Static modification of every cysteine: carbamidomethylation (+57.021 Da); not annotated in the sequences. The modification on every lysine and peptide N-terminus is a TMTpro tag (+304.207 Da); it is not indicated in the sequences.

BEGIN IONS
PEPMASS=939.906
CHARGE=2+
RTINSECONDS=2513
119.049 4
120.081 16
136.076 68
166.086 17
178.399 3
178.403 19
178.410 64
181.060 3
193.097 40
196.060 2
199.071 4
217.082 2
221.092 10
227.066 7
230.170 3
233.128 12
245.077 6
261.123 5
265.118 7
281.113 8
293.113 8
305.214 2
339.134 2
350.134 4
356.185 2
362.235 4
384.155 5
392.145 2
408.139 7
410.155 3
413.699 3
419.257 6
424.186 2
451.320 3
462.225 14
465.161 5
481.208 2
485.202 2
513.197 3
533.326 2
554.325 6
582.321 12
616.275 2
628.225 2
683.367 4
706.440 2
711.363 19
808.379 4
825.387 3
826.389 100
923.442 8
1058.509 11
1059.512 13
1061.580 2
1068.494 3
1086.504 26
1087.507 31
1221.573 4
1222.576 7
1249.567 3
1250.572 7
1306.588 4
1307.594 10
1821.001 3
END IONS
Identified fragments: 166.086 [y1+ +F], 281.113 [y2+ +D], 410.155 [y3+ +E], 362.235 [b1+ +G], 419.257 [b2+ +G], 582.321 [b3+ +Y], 711.363 [b4+ +E], 826.389 [b5+ +D], 923.442 [b6+ +P], 1086.504 [b7+ +Y], 1249.567 [b8+ +Y], 1306.588 [b9+ +G], 392.145 [y3-H2O+], 808.379 [b5-H2O+], 1068.494 [b7-H2O+], 554.325 [a3+], 683.367 [a4+], 1058.509 [a7+], 1221.573 [a8+], 193.097 [int. GY-CO], 217.082 [int. ED-CO], 221.092 [int. GY], 227.066 [int. ED-H2O], 233.128 [int. PY-CO], 245.077 [int. ED], 261.123 [int. PY], 265.118 [int. YE-CO], 293.113 [int. YE], 350.134 [int. GYE], 384.155 [int. YYG], 408.139 [int. YED], 424.186 [int. PYY], 465.161 [int. GYED], 481.208 [int. PYYG], 513.197 [int. YGYE], 120.081 [imm F], 136.076 [imm Y], 305.214 [tag ion], 1059.512 [a7+ isotope], 1087.507 [b7+ isotope]
Suggested sequence: GGYEDPYYGYEDF [99%]
Modifications: only the fixed ones | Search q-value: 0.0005 | Specificity: one end was not made by the enzyme | Stretches of unproven order: none

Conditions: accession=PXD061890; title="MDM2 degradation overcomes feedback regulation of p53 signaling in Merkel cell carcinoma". This sample is of Homo sapiens origin. Enzyme used for proteolysis: trypsin. Instrument: Orbitrap Fusion Lumos; fragmentation: HCD.